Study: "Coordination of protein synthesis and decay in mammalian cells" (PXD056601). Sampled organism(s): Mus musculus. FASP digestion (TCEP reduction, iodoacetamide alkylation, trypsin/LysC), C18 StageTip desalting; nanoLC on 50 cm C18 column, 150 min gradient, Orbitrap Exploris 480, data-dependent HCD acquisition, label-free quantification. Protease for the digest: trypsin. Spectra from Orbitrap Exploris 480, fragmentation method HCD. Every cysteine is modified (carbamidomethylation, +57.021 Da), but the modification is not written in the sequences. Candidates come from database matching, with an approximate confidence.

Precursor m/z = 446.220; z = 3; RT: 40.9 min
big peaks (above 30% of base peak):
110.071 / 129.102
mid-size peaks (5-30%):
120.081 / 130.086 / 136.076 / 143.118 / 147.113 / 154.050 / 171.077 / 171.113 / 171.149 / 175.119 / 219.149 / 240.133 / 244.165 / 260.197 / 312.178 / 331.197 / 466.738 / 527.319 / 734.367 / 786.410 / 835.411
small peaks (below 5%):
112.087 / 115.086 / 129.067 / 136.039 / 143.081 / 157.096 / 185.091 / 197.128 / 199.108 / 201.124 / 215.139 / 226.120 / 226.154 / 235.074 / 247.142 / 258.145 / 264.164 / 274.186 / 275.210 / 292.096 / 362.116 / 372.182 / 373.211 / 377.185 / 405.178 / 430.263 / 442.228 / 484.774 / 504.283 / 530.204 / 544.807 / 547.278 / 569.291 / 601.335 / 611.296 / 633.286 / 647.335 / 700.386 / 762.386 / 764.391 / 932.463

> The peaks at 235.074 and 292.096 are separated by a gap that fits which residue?
Spacing 57.022 -> glycine (G), residue mass 57.021.

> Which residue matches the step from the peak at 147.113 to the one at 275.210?
Measured gap 128.097 versus residue mass 128.095: a match to lysine (K).

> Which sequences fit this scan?
1. SM(ox)GLPTSDEQKK [0.99]

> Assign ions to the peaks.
[(129.102, "y1-H2O+"), (130.086, "y1-NH3+"), (147.113, "y1+"), (171.077, "b2-CH4SO+"), (235.074, "b2+"), (258.145, "y4-NH3++"), (275.210, "y2+"), (292.096, "b3+"), (377.185, "a4+"), (405.178, "b4+"), (466.738, "y8++"), (647.335, "y5+"), (734.367, "y6+"), (835.411, "y7+"), (932.463, "y8+")]

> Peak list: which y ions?
y1, y2, y5, y6, y7 and y8.

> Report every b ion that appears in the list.
b2, b3 and b4.

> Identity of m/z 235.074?
The identity of the m/z 235.074 peak is b2+: the first 2 residues (SM), charge 1+.